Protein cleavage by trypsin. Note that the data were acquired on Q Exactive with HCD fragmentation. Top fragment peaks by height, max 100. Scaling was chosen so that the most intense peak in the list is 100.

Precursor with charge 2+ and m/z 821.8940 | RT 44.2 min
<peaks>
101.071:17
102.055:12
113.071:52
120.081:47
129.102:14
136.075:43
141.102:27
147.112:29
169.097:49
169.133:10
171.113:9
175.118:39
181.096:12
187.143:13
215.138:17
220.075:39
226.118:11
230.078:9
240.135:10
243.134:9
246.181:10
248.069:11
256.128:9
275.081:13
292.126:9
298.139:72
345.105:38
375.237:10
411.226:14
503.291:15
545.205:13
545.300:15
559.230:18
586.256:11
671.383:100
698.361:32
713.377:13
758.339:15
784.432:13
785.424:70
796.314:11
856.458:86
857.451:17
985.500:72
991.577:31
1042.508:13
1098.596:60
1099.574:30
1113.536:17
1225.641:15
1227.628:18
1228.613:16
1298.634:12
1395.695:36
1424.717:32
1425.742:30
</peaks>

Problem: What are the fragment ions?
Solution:
* 102.055 = imm(E)
* 175.118 = y1+
* 220.075 = a2+
* 226.118 = int(PAG)
* 248.069 = b2+
* 256.128 = int(SPA)
* 298.139 = int(PAE)
* 375.237 = y3+
* 411.226 = int(PAEL)
* 503.291 = y5+
* 545.205 = b5+
* 671.383 = y7+
* 698.361 = y14++
* 785.424 = y8+
* 856.458 = y9+
* 985.500 = y10+
* 1098.596 = y11+
* 1227.628 = y12+

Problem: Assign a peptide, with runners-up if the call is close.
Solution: C(cam)SPAELEANPAGALSR
Match confidence: high, 99%

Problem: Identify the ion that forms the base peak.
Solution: What appears at m/z 671.383 is y7+, namely the last 7 residues (PAGALSR), charge 1+.

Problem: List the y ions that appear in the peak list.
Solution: y1, y3, y5, y7, y8, y9, y10, y11, y12 and y14.

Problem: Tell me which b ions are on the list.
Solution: b2 and b5.

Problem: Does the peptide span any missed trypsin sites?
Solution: No missed sites.